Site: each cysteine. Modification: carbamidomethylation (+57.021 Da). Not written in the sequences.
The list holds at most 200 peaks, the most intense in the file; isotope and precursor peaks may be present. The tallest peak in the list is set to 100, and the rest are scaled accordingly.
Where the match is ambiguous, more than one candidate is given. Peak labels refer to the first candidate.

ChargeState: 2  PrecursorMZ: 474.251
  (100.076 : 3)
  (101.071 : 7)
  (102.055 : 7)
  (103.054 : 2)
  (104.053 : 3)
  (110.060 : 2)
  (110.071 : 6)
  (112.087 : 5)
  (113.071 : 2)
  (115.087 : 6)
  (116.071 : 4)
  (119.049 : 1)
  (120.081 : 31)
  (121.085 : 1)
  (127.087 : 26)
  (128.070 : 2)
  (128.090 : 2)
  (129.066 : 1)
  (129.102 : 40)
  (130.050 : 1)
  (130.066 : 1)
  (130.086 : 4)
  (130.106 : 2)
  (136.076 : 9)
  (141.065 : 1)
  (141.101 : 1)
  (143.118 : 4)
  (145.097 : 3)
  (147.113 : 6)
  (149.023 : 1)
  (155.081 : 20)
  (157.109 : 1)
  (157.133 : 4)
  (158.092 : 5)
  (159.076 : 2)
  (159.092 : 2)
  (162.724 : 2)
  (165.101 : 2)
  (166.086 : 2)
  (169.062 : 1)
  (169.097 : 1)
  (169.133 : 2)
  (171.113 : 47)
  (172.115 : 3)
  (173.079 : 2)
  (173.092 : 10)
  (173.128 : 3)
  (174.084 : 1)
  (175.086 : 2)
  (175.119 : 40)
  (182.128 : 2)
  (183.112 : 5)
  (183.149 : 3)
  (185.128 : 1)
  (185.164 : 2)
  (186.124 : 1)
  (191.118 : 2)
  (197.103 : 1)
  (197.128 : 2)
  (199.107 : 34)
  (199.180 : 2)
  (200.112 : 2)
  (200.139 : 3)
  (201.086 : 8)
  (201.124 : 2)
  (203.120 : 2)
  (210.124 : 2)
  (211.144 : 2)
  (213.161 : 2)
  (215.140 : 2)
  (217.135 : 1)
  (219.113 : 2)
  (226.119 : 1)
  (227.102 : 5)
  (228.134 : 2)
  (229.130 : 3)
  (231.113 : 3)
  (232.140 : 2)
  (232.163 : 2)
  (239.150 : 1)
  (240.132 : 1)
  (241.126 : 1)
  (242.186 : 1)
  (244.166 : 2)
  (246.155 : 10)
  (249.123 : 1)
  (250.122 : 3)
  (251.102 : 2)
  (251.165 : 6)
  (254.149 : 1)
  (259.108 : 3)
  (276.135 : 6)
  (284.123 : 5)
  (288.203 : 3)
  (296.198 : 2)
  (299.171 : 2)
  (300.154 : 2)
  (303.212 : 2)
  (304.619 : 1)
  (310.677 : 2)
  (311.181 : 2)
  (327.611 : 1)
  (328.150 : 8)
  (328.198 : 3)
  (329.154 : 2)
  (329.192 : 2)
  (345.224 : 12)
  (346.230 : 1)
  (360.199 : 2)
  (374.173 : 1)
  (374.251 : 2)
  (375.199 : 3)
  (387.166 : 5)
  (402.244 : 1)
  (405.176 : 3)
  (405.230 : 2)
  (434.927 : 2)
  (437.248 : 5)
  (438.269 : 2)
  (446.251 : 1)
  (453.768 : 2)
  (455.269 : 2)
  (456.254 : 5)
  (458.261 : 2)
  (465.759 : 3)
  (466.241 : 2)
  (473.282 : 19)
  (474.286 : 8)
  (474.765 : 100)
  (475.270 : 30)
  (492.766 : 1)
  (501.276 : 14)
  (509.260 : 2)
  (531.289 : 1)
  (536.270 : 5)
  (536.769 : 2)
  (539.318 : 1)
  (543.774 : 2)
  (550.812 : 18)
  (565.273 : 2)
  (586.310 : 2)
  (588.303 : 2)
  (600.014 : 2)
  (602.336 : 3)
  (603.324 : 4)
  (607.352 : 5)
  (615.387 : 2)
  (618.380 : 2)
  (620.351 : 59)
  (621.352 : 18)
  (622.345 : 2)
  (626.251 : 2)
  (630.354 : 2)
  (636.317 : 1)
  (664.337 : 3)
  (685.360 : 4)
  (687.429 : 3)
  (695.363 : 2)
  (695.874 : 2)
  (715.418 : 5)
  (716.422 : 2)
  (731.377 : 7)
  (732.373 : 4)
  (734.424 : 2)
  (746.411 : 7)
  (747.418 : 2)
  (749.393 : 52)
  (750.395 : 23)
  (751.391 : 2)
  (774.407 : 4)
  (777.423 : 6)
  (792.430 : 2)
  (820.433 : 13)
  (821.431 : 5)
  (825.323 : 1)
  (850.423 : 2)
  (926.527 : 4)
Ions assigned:
y1 +R: 175.119
y2 +A: 246.155
y3 +V: 345.224
y5 +FQ: 620.351
y5(2+): 310.677
y6 +E: 749.393
y6(2+): 375.199
y7 +A: 820.433
b1 +[+26.0157]-T: 128.070
b2 +A: 199.107
b3 +E: 328.150
y1-H2O: 157.109
y1-NH3: 158.092
y2-NH3: 229.130
y3-NH3: 328.198
y4-H2O: 455.269
y4-NH3: 456.254
y5-NH3: 603.324
y6-H2O: 731.377
a1: 100.076
a2: 171.113
a3: 300.154
int(AE-CO): 173.092
int(QV-CO): 200.139
int(AE): 201.086
int(QV): 228.134
int(FQ): 276.135
int(QVA): 299.171
int(EFQ-H2O): 387.166
int(EFQ): 405.176
imm. Q: 101.071
imm. E: 102.055
imm. R-NH3: 112.087
imm. F: 120.081
imm. F iso1: 121.085
a2 iso1: 172.115
b2 iso1: 200.112
b3 iso1: 329.154
y3 iso1: 346.230
y5 iso1: 621.352
y6 iso1: 750.395
y7 iso1: 821.431
Interpretation: [+26.0157]-TAEFQVAR
Estimated confidence: 85%
Mods: an acetaldehyde adduct on the N-terminus
Monoisotopic mass: 946.4872 Da
Bonds covered: 6 of 7
Source protein: Phenylalanine--tRNA ligase beta subunit (FARSB, Q9NSD9)
Position in protein: 444-451
Organism: Homo sapiens
Observed mass: 946.487 Da

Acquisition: This one is from Homo sapiens. The proteins were cleaved with trypsin. How were the spectra acquired? On Orbitrap Exploris 240, using HCD.